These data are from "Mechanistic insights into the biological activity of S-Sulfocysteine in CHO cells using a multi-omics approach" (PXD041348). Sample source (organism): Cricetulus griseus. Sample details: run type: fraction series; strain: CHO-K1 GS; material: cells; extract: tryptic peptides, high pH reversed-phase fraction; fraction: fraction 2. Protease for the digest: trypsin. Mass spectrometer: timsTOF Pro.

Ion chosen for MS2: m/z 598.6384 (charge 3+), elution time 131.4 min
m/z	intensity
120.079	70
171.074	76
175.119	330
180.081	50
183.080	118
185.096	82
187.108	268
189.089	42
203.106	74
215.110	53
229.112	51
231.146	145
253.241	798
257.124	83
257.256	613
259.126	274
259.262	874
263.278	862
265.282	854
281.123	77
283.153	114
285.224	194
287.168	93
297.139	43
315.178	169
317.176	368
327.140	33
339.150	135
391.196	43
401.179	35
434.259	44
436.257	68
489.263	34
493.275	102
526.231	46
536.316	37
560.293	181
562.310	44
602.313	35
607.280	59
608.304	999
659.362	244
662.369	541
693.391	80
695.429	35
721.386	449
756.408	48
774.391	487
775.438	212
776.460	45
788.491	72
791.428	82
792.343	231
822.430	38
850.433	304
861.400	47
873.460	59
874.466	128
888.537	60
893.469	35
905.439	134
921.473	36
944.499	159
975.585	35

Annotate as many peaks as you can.
175.119 -> y(1), 489.263 -> y(3), 560.293 -> y(4), 659.362 -> y(5), 774.391 -> y(6), 873.460 -> y(7), 944.499 -> y(8), 436.257 -> b(1), 493.275 -> b(2), 608.304 -> b(3), 721.386 -> b(4), 850.433 -> b(5), 921.473 -> b(6), 693.391 -> a(4), 893.469 -> a(6)

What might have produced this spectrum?
[TMTpro]-MGDLEAVDVAQWR [strong]
Further peaks fit a co-eluting peptide: [TMTpro]-EIDLLLGQTDDTR (3+), giving 391.196 -> y(3), 662.369 -> b(3), 888.537 -> b(5), 905.439 -> y(8)